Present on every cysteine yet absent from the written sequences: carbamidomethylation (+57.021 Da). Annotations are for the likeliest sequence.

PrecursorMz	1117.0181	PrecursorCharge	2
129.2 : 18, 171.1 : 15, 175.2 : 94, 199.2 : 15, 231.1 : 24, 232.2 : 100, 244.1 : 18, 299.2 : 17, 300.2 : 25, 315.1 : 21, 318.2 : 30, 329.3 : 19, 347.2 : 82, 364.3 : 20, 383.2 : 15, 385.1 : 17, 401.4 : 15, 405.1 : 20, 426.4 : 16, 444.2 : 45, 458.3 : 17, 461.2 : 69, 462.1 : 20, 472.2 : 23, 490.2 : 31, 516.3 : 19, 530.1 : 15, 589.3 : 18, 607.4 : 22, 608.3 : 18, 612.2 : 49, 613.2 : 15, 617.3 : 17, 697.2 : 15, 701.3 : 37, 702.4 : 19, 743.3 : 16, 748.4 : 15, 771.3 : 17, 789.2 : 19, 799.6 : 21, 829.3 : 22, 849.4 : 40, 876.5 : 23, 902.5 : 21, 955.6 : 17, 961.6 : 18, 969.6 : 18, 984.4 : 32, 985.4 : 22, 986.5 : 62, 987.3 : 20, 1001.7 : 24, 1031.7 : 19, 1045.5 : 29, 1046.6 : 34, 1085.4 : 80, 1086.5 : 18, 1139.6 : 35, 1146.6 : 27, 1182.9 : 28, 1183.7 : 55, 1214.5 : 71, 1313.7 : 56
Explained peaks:
y1: 175.2
y4: 490.2
y6: 748.4
y7: 849.4
y8: 986.5
y9: 1085.4
y10: 1214.5
y11: 1313.7
b2: 231.1
b3: 318.2
y4-H2O: 472.2
b3-H2O: 300.2
b6-H2O: 617.3
b9-H2O: 902.5
a6: 607.4
y8 iso1: 987.3
y9 iso1: 1086.5
Proposed peptide: TESLGM[+15.9949]TALVEVHTEEEADR
ID confidence: 99%
Close rivals: -
PTMs: oxidation on M6
Formula: C91H149N25O38S
Precursor error: +0.0 ppm
Bonds covered: 10 of 19
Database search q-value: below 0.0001
From protein: Indole-3-glycerol phosphate synthase (trpC, A0QX95)
Residues: 158-177
Taxon: Mycolicibacterium smegmatis
Measured neutral mass: 2232.022 Da
Order taken from the database: T1-E2, L4-L9, E17-D19

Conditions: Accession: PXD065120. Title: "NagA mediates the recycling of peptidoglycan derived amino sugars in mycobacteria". Organism(s): Mycolicibacterium smegmatis. Proteins were proteolysed with trypsin. Mass spectrometer: Orbitrap Fusion. Fragments were measured at unit resolution, so match them within 0.5 m/z.